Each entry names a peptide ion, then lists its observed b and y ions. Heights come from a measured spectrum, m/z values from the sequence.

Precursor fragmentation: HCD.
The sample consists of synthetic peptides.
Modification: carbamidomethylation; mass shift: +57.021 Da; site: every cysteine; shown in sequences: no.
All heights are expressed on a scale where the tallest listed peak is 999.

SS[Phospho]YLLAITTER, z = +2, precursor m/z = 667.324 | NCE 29
175.119[50] y1
255.038[30] b2
304.162[10] y2
405.209[240] y3
418.101[60] b3
506.257[390] y4
531.185[80] b4
619.341[500] y5
690.378[999] y6
803.462[819] y7
916.546[270] y8
1079.609[30] y9

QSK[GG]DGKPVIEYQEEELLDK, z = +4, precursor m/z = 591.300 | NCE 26
147.113[140] y1
216.098[40] b2
262.140[290] y2
375.224[250] y3
379.693[40] b6++
399.547[60] b10+++
453.902[50] b11+++
477.754[130] b8++
488.308[240] y4
496.588[90] b12+++
502.251[70] y8++
534.296[240] b9++
583.782[120] y9++
598.817[619] b10++
617.350[400] y5
663.325[50] b16+++
680.349[340] b11++
744.378[220] b12++
746.393[539] y6
758.379[90] b6
802.906[70] y13++
808.899[70] b13++
875.436[999] y7
937.942[50] b15++
954.500[70] b8
1003.494[200] y8
1166.558[80] y9

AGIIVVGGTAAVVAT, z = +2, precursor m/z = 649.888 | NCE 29
120.066[609] y1
191.103[819] y2
242.150[999] b3
290.171[80] y3
355.234[689] b4
454.302[709] b5
553.371[270] b6
610.392[110] b7
667.414[70] b8
768.461[210] b9
839.499[240] b10
910.536[799] b11
1009.604[709] b12
1108.672[130] b13

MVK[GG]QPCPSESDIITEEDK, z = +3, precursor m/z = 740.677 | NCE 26
147.113[120] y1
231.116[430] b2
262.140[110] y2
349.686[100] b5++
429.702[160] b6++
473.254[320] b3
520.225[120] y4
601.313[500] b4
621.273[629] y5
681.817[879] y12++
687.295[150] b11++
698.365[80] b5
734.357[699] y6
743.837[90] b12++
761.833[70] y13++
810.359[440] y14++
847.441[260] y7
858.396[350] b6
962.468[250] y8
995.457[759] y16++
1044.991[190] y17++
1049.500[599] y9
1178.542[260] y10
1265.574[230] y11
1362.627[999] y12
1619.710[210] y14